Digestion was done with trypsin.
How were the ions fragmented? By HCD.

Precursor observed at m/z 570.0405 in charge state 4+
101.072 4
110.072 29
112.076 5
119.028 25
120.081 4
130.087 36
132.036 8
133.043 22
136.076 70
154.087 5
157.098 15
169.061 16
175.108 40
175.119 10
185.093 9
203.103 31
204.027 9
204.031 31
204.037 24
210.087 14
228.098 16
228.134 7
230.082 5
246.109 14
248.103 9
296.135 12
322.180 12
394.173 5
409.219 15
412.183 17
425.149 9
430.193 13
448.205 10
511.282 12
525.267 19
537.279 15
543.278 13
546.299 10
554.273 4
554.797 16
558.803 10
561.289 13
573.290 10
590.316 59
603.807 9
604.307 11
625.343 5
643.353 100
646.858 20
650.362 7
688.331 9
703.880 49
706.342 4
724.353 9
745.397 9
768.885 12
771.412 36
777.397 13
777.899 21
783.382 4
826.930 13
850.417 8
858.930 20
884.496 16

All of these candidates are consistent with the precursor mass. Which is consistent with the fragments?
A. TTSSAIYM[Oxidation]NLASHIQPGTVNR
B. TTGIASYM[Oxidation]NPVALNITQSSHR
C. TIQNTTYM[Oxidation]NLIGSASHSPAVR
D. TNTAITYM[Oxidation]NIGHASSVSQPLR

Candidate A, TTSSAIYM[Oxidation]NLASHIQPGTVNR.

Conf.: confident
Explained peaks: 101.072 [imm. Q], 110.072 [imm. H], 136.076 [imm. Y], 175.108 [a2], 175.119 [y1], 185.093 [b2-H2O], 203.103 [b2], 228.098 [int(SSA-H2O)], 228.134 [int(NL)], 246.109 [int(SSA)], 296.135 [int(ASH)], 322.180 [y6^2], 409.219 [int(LASH)], 425.149 [int(YM[Oxidation]N)], 430.193 [b5-H2O], 448.205 [b5], 511.282 [y9^2], 543.278 [b6-H2O], 546.299 [y5], 554.797 [y10^2], 561.289 [b6], 590.316 [y11^2], 625.343 [y6-H2O], 643.353 [y6], 646.858 [y12^2], 703.880 [y13^2], 706.342 [b7-H2O], 724.353 [b7], 745.397 [y14-CH4SO^2], 768.885 [y14-NH3^2], 771.412 [y7], 777.397 [y14^2], 777.899 [y14^2 iso1], 826.930 [y15-CH4SO^2], 850.417 [y15-NH3^2], 858.930 [y15^2], 884.496 [y8]